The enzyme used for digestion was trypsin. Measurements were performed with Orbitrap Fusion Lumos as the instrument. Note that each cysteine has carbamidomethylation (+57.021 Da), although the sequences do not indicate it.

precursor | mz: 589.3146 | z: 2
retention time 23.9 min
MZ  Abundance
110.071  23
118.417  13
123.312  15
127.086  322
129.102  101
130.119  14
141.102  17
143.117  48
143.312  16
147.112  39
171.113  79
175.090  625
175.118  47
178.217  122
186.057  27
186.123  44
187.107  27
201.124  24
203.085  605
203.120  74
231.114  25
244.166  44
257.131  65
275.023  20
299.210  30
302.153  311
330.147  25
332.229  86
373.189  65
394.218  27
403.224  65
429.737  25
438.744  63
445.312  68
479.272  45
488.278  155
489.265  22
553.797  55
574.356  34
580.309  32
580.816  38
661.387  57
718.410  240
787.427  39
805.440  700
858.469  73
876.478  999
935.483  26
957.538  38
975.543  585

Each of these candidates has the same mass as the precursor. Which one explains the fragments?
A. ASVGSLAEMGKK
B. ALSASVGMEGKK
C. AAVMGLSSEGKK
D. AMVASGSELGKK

Candidate D, AMVASGSELGKK. b and y ion matches: 3 for A, 3 for B, 6 for C and 16 for D.

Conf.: confident
Marked peaks: 129.10 y_1-H2O | 143.12 int(VA-CO) | 147.11 y_1 | 171.11 int(VA) | 175.09 a_2 | 186.12 int(GK) | 203.09 b_2 | 203.12 int(MV-CO) | 231.11 int(MV) | 299.21 int(LGK) | 302.15 b_3 | 332.23 y_3 | 373.19 b_4 | 394.22 y_8-H2O 2+ | 403.22 y_8 2+ | 429.74 y_9-H2O 2+ | 438.74 y_9 2+ | 445.31 y_4 | 479.27 y_10-H2O 2+ | 488.28 y_10 2+ | 553.80 y_11 2+ | 574.36 y_5 | 580.31 precursor-H2O 2+ | 580.82 precursor-H2O 2+ 13C | 661.39 y_6 | 718.41 y_7 | 787.43 y_8-H2O | 805.44 y_8 | 858.47 y_9-H2O | 876.48 y_9 | 957.54 y_10-H2O | 975.54 y_10